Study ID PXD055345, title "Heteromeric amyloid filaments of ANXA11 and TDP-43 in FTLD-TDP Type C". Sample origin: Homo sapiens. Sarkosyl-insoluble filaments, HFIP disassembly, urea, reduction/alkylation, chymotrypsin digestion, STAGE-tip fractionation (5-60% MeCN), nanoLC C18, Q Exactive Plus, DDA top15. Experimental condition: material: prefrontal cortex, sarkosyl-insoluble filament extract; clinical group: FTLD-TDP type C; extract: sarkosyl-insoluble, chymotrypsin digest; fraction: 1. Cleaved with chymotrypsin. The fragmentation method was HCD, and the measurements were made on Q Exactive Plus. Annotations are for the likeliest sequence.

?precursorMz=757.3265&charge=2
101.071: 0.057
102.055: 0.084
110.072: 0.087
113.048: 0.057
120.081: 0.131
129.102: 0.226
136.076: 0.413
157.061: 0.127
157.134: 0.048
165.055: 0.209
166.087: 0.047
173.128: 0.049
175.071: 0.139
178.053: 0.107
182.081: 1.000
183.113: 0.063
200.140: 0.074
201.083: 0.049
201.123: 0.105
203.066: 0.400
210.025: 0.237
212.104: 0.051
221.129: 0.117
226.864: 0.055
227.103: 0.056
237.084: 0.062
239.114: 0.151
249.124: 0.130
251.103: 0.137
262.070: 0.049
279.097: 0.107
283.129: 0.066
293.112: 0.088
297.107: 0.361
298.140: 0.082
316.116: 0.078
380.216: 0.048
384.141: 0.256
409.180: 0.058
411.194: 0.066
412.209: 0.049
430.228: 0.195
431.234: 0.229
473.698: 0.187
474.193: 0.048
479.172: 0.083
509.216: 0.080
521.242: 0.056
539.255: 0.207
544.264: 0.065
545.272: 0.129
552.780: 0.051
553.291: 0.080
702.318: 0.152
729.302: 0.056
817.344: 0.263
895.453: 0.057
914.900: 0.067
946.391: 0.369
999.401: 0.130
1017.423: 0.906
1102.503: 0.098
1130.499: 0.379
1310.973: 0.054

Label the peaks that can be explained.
{"y(1)+ +Y": 182.081, "y(2)+ +D": 297.107, "y(3)+ +S": 384.141, "b(2)+ +TH": 239.114, "b(4)+ +TA": 411.194, "b(5)+ +Q": 539.255, "b(6)+ +Y": 702.318, "b(7)+ +D": 817.344, "b(7)++": 409.180, "b(8)+ +E": 946.391, "b(8)++": 473.698, "b(9)+ +A": 1017.423, "b(9)++": 509.216, "b(10)+ +I": 1130.499, "y(2)-H2O+": 279.097, "b(5)-H2O+": 521.242, "b(9)-H2O+": 999.401, "IS-CO internal": 173.128, "SD-CO internal": 175.071, "IS-H2O internal": 183.113, "IS internal": 201.123, "SD internal": 203.066, "YDEA internal": 479.172, "imm(Q)": 101.071, "imm(E)": 102.055, "imm(H)": 110.072, "imm(Y)": 136.076}

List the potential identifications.
THTAQYDEAISDY
Certainty: 99%
Next best: none in contention

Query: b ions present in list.
b2, b4, b5, b6, b7, b8, b9 and b10.

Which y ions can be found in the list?
y1, y2 and y3.

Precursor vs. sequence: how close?
The theoretical value, m/z 757.3257, yields a relative error of +1.0 ppm.

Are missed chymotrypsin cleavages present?
1 in total, after Y6.